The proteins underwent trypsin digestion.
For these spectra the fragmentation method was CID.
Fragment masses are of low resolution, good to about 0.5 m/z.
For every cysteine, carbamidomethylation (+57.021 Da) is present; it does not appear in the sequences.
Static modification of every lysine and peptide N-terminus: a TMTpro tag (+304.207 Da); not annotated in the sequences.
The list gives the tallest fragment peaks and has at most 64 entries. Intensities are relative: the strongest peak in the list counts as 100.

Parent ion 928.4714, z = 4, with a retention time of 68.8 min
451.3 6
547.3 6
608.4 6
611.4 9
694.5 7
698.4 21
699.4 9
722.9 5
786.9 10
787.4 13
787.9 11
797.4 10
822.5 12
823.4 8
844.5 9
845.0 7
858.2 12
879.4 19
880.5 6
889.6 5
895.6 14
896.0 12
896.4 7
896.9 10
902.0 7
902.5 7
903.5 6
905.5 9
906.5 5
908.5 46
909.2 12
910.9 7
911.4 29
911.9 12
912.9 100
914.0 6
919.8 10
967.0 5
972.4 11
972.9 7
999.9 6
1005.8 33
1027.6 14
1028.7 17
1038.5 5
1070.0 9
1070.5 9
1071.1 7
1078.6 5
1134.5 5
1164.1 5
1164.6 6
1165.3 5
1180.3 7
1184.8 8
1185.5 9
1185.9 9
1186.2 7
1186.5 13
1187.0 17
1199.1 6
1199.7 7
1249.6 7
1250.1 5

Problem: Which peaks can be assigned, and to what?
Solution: y1+ +K (451.3) | y2+ +C (611.4) | y3+ +S (698.4) | y4+ +V (797.4) | y6+ +TE (1027.6) | y9++ +DKI (844.5) | y10++ +D (902.0) | b2+ +EL (547.3) | b3+ +F (694.5) | b4+ +Q (822.5) | b10++ (722.9) | b11++ +E (787.4) | b20+++ (972.4) | y5-H2O+ (908.5) | b5-H2O+ (905.5) | b16++ or y13++ (1070.0) | y3+ M+1 (699.4) | b4+ M+1 (823.4)

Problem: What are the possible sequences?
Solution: ELFQTPGHTEESM(ox)TDDKITEVSCK - confident, 99%

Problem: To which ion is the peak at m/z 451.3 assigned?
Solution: The ion y1+ accounts for m/z 451.3: the last residue (K), charge 1+.

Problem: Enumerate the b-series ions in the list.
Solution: b2, b3, b4, b10, b11 and b20.

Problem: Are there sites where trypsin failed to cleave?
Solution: Count: 1. Location: after K17.

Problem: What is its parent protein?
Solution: Proliferation marker protein Ki-67 (MKI67, P46013), residues 1959 to 1982.